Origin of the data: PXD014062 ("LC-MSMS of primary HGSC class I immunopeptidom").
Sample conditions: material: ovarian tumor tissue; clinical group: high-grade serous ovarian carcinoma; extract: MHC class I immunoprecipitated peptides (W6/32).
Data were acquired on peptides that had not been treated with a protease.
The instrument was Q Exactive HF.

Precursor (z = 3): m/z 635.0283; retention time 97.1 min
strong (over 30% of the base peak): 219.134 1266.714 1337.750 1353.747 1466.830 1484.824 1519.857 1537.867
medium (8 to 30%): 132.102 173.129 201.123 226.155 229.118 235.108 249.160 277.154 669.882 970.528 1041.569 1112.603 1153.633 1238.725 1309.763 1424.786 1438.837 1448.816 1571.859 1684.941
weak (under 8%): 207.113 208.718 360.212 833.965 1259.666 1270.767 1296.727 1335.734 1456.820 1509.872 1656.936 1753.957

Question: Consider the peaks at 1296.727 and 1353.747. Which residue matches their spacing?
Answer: Measured gap 57.020 versus residue mass 57.021: a match to glycine (G).

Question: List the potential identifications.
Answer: LSPKAATLAERSAGLAFSL 0.99

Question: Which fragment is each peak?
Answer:
ion	m/z
y1	132.102
a2	173.129
b2	201.123
internal FS-28	207.113
y2	219.134
internal PK	226.155
internal FS	235.108
b5(2+)	249.160
b17-18(2+)	833.965
b13	1296.727
y13	1335.734
b14	1353.747
a15	1438.837
b15-18	1448.816
b15	1466.830
a16	1509.872
b16-18	1519.857
b16	1537.867
a17	1656.936
b17	1684.941
b18-18	1753.957

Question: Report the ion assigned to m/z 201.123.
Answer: The peak at m/z 201.123 comes from b2, that is, the first 2 residues (LS), charge 1+.

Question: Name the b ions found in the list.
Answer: b2, b5, b13, b14, b15, b16 and b17.